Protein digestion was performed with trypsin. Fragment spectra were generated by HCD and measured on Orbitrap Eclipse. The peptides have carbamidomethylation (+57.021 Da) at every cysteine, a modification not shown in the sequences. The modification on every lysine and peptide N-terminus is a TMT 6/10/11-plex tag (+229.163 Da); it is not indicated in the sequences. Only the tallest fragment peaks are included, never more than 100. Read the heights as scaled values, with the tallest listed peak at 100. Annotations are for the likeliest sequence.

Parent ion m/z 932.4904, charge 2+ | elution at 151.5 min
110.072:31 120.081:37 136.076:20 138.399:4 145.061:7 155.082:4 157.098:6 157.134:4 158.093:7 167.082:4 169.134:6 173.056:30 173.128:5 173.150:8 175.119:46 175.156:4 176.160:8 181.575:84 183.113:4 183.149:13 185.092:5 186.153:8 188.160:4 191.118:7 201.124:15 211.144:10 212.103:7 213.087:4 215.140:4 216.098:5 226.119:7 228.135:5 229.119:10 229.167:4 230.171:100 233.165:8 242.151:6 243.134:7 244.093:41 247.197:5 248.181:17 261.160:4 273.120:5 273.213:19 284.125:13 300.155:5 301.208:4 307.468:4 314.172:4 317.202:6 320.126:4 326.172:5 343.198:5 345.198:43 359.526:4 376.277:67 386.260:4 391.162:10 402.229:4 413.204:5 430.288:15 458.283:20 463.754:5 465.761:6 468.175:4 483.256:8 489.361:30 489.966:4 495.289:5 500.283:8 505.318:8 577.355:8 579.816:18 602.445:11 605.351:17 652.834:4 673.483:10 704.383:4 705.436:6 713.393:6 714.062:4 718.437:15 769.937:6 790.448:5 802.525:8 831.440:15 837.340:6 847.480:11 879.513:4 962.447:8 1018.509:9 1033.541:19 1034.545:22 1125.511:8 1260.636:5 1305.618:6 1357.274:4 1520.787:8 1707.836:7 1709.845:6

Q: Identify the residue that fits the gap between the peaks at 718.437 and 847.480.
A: The distance between the peaks is 129.043, which fits the residue mass of glutamate (E), 129.043.

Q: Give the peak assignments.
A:
ion	m/z
imm. F	120.081
y(1)-NH3	158.093
y(1)	175.119
intact tag	230.171
y(2)-NH3	273.120
int(ADL)	300.155
int(IEA)	314.172
a(1)	317.202
int(PLD)	326.172
b(1)	345.198
int(SPLD)	413.204
a(2)	430.288
b(2)	458.283
y(4)-NH3	483.256
y(4)	500.283
a(3)	577.355
b(3)	605.351
b(4)	718.437
y(7)	831.440
b(5)	847.480
b(7)	1033.541
b(7) M+1	1034.545

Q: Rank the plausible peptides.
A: DLFIEADLMSPLDR (prob. 0.99)

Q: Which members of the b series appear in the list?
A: b1, b2, b3, b4, b5 and b7.

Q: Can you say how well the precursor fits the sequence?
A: m/z (calc) = 932.4898; error = +0.6 ppm.

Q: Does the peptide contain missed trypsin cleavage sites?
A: Zero.

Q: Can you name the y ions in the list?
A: y1, y4 and y7.